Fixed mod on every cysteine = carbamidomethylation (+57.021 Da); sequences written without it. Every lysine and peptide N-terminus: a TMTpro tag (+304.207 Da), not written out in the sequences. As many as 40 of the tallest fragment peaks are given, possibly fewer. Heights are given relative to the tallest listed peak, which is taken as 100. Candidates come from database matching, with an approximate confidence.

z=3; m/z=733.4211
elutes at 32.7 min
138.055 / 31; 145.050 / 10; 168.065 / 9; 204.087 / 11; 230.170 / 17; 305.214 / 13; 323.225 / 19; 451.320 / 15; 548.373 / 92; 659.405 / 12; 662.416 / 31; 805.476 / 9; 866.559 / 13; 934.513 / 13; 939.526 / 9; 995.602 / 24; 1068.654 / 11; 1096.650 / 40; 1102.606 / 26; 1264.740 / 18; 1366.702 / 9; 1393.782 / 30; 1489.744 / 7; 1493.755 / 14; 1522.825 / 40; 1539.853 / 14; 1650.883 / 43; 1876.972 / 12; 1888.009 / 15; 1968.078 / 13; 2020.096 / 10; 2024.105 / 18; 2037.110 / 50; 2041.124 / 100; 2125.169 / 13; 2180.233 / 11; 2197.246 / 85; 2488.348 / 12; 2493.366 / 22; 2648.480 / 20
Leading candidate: KEETPAEEQPK (99%)
PTMs: only the fixed ones; Calculated mass: 2197.2412 Da; Explained intensity: 41%; Bonds covered: 8 of 10; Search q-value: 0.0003; Source protein: Synergin gamma (Synrg, Q9JKC9); Location: 1275-1285; Species: Rattus norvegicus; Observed mass: 2197.241 Da
Fragment ions: intact tag 305.21 | y1 451.32 | y2 548.37 | y3-NH3 659.41 | y4 805.48 | b2 866.56 | y5 934.51 | b3 995.60 | a4 1068.65 | b4 1096.65 | y7 1102.61 | b6 1264.74 | b7 1393.78 | b8 1522.83 | b9 1650.88

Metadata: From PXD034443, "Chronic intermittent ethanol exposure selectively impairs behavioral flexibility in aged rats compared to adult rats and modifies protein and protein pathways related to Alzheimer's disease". Source species: Rattus norvegicus. Proteins were digested with trypsin. Data were collected on Q Exactive HF.